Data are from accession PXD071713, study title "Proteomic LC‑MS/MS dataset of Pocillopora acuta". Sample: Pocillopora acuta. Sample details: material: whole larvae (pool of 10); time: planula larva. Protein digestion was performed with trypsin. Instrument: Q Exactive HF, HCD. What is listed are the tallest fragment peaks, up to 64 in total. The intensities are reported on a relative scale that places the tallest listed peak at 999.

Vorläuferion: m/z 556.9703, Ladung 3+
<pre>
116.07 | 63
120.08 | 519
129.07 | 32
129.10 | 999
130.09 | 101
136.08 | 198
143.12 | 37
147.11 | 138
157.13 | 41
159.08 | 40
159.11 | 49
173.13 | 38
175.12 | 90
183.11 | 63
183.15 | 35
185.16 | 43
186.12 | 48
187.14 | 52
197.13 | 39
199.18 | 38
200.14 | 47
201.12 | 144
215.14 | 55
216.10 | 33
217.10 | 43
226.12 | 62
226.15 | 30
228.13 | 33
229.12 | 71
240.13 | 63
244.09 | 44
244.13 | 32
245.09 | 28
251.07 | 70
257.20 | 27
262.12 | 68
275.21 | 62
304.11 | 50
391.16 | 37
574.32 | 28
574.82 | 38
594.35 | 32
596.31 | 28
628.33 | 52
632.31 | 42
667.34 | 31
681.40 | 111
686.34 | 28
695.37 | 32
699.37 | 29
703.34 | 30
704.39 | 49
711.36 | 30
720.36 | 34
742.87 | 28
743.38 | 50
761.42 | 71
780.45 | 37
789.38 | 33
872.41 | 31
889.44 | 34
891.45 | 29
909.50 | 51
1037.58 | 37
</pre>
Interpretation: FNEIQKEVSGYVKK (prob. 99%)
Elemental formula: C76H121N19O23
Theoretical neutral mass: 1667.8883 Da
Error: +0.5 ppm
Explained intensity: 62%
Cleavages seen: 10 of 13
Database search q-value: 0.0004
Ions assigned: {"y1": 147.11, "y2": 275.21, "y5": 594.35, "y6": 681.40, "y7": 780.45, "y8": 909.50, "y9": 1037.58, "y12²⁺": 704.39, "y13²⁺": 761.42, "b2": 262.12, "b3": 391.16, "b5": 632.31, "b7": 889.44, "y1-H2O": 129.10, "y1-NH3": 130.09, "y2-H2O": 257.20, "y10-H2O²⁺": 574.32, "y10-NH3²⁺": 574.82, "b2-NH3": 245.09, "b6-NH3": 743.38, "b7-NH3": 872.41, "int(VSG-H2O)": 226.12, "int(VSG)": 244.13, "imm. F": 120.08, "imm. Y": 136.08}